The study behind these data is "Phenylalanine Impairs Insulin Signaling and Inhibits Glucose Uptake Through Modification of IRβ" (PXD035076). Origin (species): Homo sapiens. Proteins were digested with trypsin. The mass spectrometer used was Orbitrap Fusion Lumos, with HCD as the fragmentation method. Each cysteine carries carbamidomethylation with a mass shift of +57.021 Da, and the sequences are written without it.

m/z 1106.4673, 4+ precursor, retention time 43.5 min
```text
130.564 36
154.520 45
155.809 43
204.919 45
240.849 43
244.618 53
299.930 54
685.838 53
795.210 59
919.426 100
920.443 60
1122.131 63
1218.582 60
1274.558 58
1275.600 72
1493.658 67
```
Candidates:
- FRQHMENEMAHYACDCWDAESKTSYGWIEIVGCADR, probability 60%
Precursor neutral mass: 4421.840 Da
Identified fragments: 919.43 y8+; 1218.58 y10+; 1275.60 y11+; 1274.56 b10+